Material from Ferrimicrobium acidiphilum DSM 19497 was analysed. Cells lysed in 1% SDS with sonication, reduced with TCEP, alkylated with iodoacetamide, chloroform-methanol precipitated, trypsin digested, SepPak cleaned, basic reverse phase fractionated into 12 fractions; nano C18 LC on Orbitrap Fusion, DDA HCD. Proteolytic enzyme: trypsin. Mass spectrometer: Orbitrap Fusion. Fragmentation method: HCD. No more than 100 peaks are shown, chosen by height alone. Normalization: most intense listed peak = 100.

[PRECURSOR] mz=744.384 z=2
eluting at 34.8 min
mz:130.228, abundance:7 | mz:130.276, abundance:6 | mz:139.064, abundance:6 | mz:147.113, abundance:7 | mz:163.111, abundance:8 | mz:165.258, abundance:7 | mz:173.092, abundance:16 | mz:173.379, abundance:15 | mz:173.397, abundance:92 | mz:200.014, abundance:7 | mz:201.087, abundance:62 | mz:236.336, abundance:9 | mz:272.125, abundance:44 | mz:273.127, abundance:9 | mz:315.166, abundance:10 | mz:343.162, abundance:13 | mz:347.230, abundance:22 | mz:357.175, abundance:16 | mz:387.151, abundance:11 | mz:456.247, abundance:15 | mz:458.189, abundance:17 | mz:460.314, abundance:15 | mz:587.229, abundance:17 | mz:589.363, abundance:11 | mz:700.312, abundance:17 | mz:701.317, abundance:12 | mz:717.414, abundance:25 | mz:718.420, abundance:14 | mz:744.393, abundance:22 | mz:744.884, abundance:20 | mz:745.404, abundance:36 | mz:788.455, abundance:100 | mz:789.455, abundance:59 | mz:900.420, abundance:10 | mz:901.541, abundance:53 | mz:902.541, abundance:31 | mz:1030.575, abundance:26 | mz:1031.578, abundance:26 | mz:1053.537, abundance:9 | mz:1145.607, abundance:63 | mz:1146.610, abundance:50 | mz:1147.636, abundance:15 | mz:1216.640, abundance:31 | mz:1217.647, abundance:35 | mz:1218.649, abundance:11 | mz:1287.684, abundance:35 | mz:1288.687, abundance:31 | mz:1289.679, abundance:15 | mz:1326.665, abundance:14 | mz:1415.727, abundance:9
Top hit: AEAAN(+0.98)EIAQEISLK
Certainty: confident
Could also be: none
Modified residues: deamidation on N5 | Formula: C63H106N16O25 | Theoretical neutral mass: 1486.7515 Da | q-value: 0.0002 | Observed mass: 1486.753 Da | Residues the ladder does not order: A1-E2, S12-L13
Ions assigned: 147.113: y1, 173.092: a2, 201.087: b2, 272.125: b3, 273.127: b3 isotope, 315.166: a4, 343.162: b4, 347.230: y3, 387.151: int. EAAN(+0.98), 458.189: b5, 460.314: y4, 587.229: b6, 589.363: y5, 700.312: b7, 701.317: b7 isotope, 717.414: y6, 718.420: y6 isotope, 788.455: y7, 789.455: y7 isotope, 901.541: y8, 902.541: y8 isotope, 1030.575: y9, 1031.578: y9 isotope, 1145.607: y10, 1146.610: y10 isotope, 1216.640: y11, 1217.647: y11 isotope, 1218.649: y11 2nd isotope, 1287.684: y12, 1288.687: y12 isotope, 1289.679: y12 2nd isotope